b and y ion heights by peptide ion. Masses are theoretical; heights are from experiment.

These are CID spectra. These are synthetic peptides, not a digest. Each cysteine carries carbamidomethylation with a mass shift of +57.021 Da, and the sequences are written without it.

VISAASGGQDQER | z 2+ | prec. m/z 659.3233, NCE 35
213.160 8 b2
300.192 4 b3
304.162 7 y2
371.229 5 b4
432.220 10 y3
438.694 2 y8²⁺
442.266 21 b5
474.212 9 y9²⁺
509.731 4 y10²⁺
529.298 14 b6
547.247 18 y4
553.247 62 y11²⁺
586.320 13 b7
609.789 7 y12²⁺
643.341 8 b8
675.306 10 y5
732.327 39 y6
771.400 11 b9
789.349 81 y7
876.381 100 y8
886.427 7 b10
947.418 40 y9
1014.485 7 b11
1018.455 13 y10
1105.487 46 y11
1143.528 7 b12

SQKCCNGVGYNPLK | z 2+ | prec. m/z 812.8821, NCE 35
260.197 4 y2
344.193 8 b3
357.250 23 y3
424.237 13 y8²⁺
467.697 8 b8²⁺
471.293 15 y4
481.259 4 y9²⁺
496.208 11 b9²⁺
504.223 30 b4
561.274 8 y10²⁺
577.740 8 b10²⁺
634.356 25 y5
641.289 17 y11²⁺
664.254 11 b5
683.287 19 b12²⁺
691.377 74 y6
705.337 79 y12²⁺
739.829 17 b13²⁺
769.366 51 y13²⁺
778.297 23 b6
790.446 100 y7
835.319 4 b7
847.467 21 y8
934.387 13 b8
961.510 19 y9
991.408 6 b9
1121.541 23 y10
1154.472 13 b10
1268.515 28 b11
1281.571 68 y11
1409.666 15 y12
1478.651 11 b13

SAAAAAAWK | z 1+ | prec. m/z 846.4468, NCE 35
301.151 6 b4
333.192 57 y2
372.188 27 b5
404.229 75 y3
443.225 73 b6
475.266 61 y4
514.262 100 b7
546.303 47 y5
617.341 37 y6
688.378 35 y7
700.341 86 b8

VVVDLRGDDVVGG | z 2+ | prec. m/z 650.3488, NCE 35
199.144 2 b2
232.129 6 y3
298.213 2 b3
331.198 1 y4
413.239 2 b4
427.740 1 b8²⁺
446.225 1 y5
485.254 10 b9²⁺
526.324 2 b5
534.788 94 b10²⁺
551.280 8 y11²⁺
561.251 3 y6
584.322 100 b11²⁺
600.815 2 y12²⁺
612.833 30 b12²⁺
618.273 5 y7
682.425 6 b6
739.446 1 b7
774.374 3 y8
854.473 5 b8
887.458 3 y9
969.500 16 b9
1002.485 7 y10
1068.568 76 b10
1101.553 12 y11
1167.637 6 b11

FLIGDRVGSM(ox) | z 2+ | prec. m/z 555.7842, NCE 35
166.053 2 y1
253.085 7 y2
261.160 50 b2
310.107 9 y3
340.655 2 y6²⁺
351.700 1 b6²⁺
369.166 3 y7²⁺
374.244 14 b3
401.235 1 b7²⁺
409.175 28 y4
425.708 78 y8²⁺
429.745 2 b8²⁺
431.265 8 b4
473.261 4 b9²⁺
482.250 23 y9²⁺
546.292 66 b5
565.276 5 y5
680.303 15 y6
702.393 15 b6
737.325 97 y7
801.462 17 b7
850.409 100 y8
858.483 7 b8
945.515 9 b9
963.493 3 y9

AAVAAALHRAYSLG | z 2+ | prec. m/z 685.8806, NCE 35
242.150 10 b3
276.155 4 y3
313.187 9 b4
353.206 3 b8²⁺
384.224 13 b5
402.212 2 y7²⁺
431.256 20 b9²⁺
439.219 8 y4
455.261 21 b6
458.754 6 y8²⁺
466.775 29 b10²⁺
494.272 3 y9²⁺
510.256 5 y5
529.791 10 y10²⁺
548.307 100 b11²⁺
565.309 25 y11²⁺
568.345 28 b7
591.823 96 b12²⁺
614.844 17 y12²⁺
648.365 51 b13²⁺
650.362 12 y13²⁺
666.357 39 y6
705.404 22 b8
803.416 77 y7
861.505 23 b9
916.500 38 y8
932.542 23 b10
987.537 37 y9
1058.574 24 y10
1095.606 10 b11
1129.611 12 y11

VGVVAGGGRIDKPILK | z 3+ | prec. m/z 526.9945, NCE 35
157.097 1 b2
256.166 17 b3
299.718 1 y5²⁺
355.234 7 b4
426.271 11 b5
470.334 2 y4
483.293 2 b6
540.314 2 b7
548.846 7 y10²⁺
577.356 63 y11²⁺
598.429 6 y5
603.851 10 b13²⁺
612.875 97 y12²⁺
662.409 100 y13²⁺
711.943 38 y14²⁺
716.935 4 b15²⁺
740.454 62 y15²⁺

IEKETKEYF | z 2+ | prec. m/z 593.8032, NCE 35
243.134 20 b2
329.150 19 y2
371.229 4 b3
429.732 3 b7²⁺
458.192 2 y3
472.740 100 y7²⁺
500.271 19 b4
511.264 69 b8²⁺
537.261 28 y8²⁺
586.287 10 y4
601.319 6 b5
687.335 25 y5
729.414 11 b6
816.377 39 y6
858.457 16 b7
944.472 52 y7
1021.520 13 b8
1073.515 6 y8